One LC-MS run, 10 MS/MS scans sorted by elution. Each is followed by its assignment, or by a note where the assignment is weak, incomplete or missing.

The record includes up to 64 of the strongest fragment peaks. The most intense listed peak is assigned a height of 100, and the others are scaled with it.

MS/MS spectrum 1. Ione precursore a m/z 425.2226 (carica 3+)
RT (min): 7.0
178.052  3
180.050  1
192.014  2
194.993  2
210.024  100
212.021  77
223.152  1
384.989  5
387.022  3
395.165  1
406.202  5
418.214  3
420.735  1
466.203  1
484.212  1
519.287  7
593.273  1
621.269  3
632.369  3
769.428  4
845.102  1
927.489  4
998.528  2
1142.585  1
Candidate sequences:
  QGSASAHILSSGR at M+3 90%
Bonds covered: 8 of 12
Annotated peaks:
406.20	y4
418.21	prec-H2O+++
420.74	y8++
484.21	b6-H2O
519.29	y5
621.27	b7-H2O
632.37	y6
769.43	y7
927.49	y9
998.53	y10
1142.59	y12

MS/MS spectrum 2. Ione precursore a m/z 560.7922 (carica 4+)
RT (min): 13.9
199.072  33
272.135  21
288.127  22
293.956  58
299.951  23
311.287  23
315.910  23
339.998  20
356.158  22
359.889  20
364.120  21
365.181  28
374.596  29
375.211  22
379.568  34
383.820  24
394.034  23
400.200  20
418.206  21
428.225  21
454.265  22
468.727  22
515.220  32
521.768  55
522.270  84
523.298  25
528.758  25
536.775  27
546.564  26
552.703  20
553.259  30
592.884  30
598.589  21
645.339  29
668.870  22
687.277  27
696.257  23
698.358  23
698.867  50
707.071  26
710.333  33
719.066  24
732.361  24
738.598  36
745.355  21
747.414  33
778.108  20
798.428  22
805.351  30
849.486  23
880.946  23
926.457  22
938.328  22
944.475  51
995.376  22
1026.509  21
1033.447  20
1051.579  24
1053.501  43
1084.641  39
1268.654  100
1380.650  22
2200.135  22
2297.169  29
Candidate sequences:
  RDQN[Deamidated]GRPFVPVQLSAEAAQR 45%
Annotated peaks:
272.14	b2
356.16	b6-NH3++
400.20	b3
428.23	y4-NH3
515.22	b4
521.77	y19++++
645.34	y6
698.36	b12++
710.33	b6-H2O
732.36	y7
798.43	b14++

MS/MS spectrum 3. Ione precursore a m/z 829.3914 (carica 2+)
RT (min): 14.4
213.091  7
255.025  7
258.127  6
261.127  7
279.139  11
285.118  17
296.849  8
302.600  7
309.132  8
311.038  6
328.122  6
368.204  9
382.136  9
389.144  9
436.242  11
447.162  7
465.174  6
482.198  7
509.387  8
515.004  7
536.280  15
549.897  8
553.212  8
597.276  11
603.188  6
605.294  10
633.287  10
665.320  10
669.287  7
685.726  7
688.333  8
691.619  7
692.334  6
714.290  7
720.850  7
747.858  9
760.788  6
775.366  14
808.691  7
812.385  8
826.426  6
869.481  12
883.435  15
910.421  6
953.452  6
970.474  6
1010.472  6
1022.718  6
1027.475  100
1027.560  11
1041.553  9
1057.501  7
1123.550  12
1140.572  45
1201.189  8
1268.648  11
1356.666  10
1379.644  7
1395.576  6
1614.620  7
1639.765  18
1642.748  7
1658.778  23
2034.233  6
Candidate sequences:
  GGSTSQIGSAFETRPY 99%
Error: -3.7 ppm
Bonds covered: 9 of 15
Annotated peaks:
279.14	y2
285.12	b4-H2O
536.28	y4
665.32	y5
688.33	b8
775.37	b9
812.39	y6
883.44	y7
953.45	y8-NH3
970.47	y8
1010.47	y9-NH3
1027.48	y9
1123.55	y10-NH3
1140.57	y10
1268.65	y11
1379.64	b14

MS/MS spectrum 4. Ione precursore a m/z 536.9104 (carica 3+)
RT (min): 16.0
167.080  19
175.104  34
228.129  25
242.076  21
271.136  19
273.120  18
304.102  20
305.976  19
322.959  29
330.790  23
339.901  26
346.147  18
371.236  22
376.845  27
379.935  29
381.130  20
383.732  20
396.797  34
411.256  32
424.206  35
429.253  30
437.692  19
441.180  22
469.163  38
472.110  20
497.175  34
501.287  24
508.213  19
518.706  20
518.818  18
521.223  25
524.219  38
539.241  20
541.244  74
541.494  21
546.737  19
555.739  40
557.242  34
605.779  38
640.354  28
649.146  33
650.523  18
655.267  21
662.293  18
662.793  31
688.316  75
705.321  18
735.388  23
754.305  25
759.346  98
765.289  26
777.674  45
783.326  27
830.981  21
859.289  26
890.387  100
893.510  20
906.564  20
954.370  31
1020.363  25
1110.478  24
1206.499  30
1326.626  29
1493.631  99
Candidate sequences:
  N[Deamidated]GINVGYMAFNHDR 85%
  NGIN[Deamidated]VGYMAFNHDR 5%
Error: -3.5 ppm
Bonds covered: 6 of 13
Annotated peaks (best match):
271.14	internal NVG
273.12	y2-NH3
524.22	y4-NH3
539.24	b6-NH3
541.24	y4
546.74	y9-H2O++
555.74	y9++
662.29	y11++
688.32	y5
759.35	y6
890.39	y7
1110.48	y9

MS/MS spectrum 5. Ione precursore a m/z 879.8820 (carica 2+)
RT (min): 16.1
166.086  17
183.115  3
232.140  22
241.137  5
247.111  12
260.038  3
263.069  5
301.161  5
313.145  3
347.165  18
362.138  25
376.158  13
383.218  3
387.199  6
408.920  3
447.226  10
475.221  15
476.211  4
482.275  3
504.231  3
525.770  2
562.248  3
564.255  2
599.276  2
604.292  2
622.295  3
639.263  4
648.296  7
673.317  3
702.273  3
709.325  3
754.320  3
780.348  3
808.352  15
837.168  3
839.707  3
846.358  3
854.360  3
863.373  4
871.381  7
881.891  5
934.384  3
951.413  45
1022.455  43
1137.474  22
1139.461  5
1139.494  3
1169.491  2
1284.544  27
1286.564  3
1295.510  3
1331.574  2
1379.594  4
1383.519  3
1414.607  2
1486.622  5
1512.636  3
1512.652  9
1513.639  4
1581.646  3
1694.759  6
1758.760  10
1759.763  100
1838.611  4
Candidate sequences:
  VM[Oxidation]DLFDAPTNYEN[Deamidated]GR 99%
Error: -4.1 ppm
Bonds covered: 11 of 14
Annotated peaks:
232.14	y2
247.11	b2
263.07	internal M[Oxidation]D
347.17	y3
362.14	b3
447.23	a4
475.22	b4
476.21	y4
622.30	b5
639.26	y5
673.32	b6-CH4SO
808.35	b7
854.36	y7
871.38	prec-NH3++
934.38	y8-NH3
951.41	y8
1022.46	y9
1137.47	y10
1284.54	y11
1512.65	y13
1758.76	prec

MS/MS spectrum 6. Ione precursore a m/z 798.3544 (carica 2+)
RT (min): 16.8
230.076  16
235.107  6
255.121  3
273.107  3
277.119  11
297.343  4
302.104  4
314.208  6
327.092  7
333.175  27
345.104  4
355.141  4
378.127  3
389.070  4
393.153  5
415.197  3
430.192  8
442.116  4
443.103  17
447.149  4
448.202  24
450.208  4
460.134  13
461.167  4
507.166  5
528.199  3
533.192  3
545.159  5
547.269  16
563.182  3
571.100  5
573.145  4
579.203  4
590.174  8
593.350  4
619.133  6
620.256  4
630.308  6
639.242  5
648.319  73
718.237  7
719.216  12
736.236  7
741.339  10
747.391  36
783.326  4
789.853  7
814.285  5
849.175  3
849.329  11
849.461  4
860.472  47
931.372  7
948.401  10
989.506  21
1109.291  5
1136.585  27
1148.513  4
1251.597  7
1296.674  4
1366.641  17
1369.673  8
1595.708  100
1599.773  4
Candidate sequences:
  DNN[Deamidated]DFELVTVDGEK 95%
Error: -3.5 ppm
Bonds covered: 10 of 13
Annotated peaks:
230.08	b2
277.12	internal FE
314.21	internal LVT
327.09	b3-H2O
333.18	y3
345.10	b3
378.13	internal N[Deamidated]DF
430.19	y4-H2O
442.12	b4-H2O
443.10	b4-NH3
448.20	y4
460.13	b4
547.27	y5
590.17	b5-NH3
630.31	y6-H2O
648.32	y6
718.24	b6-H2O
719.22	b6-NH3
736.24	b6
747.39	y7
789.85	prec-NH3++
849.33	b7
860.47	y8
931.37	b8-NH3
948.40	b8
989.51	y9
1136.59	y10
1148.51	b10
1251.60	y11
1366.64	y12
1595.71	prec

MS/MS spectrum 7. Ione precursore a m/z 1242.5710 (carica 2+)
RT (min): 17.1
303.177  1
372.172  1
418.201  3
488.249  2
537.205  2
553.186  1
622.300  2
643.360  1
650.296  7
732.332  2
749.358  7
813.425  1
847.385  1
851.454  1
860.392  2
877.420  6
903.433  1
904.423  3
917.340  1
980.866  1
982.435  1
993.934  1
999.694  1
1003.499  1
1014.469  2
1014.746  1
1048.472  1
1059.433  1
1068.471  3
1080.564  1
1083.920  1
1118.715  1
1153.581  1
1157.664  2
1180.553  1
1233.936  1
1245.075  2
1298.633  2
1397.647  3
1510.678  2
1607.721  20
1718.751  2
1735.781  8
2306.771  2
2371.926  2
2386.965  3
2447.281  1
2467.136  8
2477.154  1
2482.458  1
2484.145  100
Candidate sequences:
  NFM[Oxidation]QLVQPDNTIYGGETAAN[Deamidated]GAR 85%
Error: -4.5 ppm
Bonds covered: 10 of 22
Annotated peaks:
303.18	y3
418.20	y4
488.25	internal M[Oxidation]QLV
537.21	b4
622.30	a5
650.30	b5
732.33	b6-NH3
749.36	b6
813.43	b7-CH4SO
847.39	y9
860.39	b7-NH3
877.42	b7
904.42	y10
1180.55	y12
1510.68	y15
1607.72	y16
1718.75	y17-NH3
1735.78	y17
2484.15	prec

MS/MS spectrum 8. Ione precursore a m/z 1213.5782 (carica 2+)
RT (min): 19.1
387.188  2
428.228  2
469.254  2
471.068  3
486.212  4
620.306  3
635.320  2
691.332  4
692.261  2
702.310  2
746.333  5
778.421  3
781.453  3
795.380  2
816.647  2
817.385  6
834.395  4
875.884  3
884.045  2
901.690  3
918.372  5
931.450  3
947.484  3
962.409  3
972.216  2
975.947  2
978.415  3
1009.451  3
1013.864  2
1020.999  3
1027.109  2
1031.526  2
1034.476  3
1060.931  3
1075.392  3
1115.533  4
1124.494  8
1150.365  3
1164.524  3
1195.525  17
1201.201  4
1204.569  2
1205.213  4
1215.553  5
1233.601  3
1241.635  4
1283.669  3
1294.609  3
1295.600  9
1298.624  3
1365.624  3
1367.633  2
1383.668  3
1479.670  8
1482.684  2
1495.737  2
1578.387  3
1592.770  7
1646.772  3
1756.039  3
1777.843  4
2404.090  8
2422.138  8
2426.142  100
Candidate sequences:
  VDTAVYNAINAVAN[Deamidated]GNFAGGETTR 85%
Error: -3.8 ppm
Bonds covered: 11 of 23
Annotated peaks:
387.19	b4
620.31	y6
691.33	y7
746.33	b7-NH3
817.39	b8-NH3
834.40	b8
947.48	b9
1009.45	y10
1115.53	b11-NH3
1124.49	y11
1195.53	y12
1204.57	prec-H2O++
1294.61	y13
1365.62	y14
1479.67	y15
1592.77	y16
1646.77	y17-NH3
1777.84	y18
2426.14	prec

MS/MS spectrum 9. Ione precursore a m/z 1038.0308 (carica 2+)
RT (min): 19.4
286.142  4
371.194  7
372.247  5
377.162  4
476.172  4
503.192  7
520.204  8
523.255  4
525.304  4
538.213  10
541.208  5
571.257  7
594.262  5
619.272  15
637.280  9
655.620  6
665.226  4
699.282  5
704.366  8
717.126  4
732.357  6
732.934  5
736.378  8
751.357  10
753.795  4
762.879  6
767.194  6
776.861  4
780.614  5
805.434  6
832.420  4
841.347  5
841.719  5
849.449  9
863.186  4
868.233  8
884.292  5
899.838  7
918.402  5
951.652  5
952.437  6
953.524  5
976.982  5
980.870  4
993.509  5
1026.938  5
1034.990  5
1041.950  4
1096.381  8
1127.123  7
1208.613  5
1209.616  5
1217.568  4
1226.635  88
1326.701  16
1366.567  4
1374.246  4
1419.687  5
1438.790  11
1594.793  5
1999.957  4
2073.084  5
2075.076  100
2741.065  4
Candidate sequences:
  N[Deamidated]GTTYVIVPEGETQTLVPR 55%
Annotated peaks:
520.20	b5-H2O
538.21	b5
619.27	b6-H2O
637.28	b6
732.36	b7-H2O
1208.61	y11-H2O
1209.62	y11-NH3
1226.64	y11
1438.79	y13

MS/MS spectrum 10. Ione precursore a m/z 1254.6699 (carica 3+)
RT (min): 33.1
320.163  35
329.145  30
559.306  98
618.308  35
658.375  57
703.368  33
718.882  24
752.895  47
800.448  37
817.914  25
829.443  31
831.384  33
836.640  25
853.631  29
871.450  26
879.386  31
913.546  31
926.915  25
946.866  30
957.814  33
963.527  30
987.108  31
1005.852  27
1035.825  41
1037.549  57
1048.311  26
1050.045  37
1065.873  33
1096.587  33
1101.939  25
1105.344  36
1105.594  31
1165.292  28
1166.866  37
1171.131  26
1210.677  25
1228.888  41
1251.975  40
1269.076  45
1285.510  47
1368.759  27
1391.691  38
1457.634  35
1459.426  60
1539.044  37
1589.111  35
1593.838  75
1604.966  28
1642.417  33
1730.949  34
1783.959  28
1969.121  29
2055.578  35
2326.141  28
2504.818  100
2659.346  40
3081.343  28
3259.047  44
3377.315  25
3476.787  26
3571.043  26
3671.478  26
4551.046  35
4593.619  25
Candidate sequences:
  TPTIGSYLAAGAM[Oxidation]IGVMALPTVVTISEDALAAVPESVK at M+2 40%
  TPTIGSYLAAGAMIGVM[Oxidation]ALPTVVTISEDALAAVPESVK at M+2 20%
These differ only in where the modification sits.
Annotated peaks (best match):
559.31	y5
658.38	y6
800.45	y8
913.55	y9
963.53	y19++
1593.84	y32-NH3++
1730.95	y35++

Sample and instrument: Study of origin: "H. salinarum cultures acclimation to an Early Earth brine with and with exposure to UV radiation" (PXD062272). The sample was taken from Halobacterium salinarum NRC-1. Experimental condition: strain: NRC-1; material: cell envelope extract; extract: cell envelope proteins, tryptic digest. The digest was prepared with trypsin. The data come from maXis.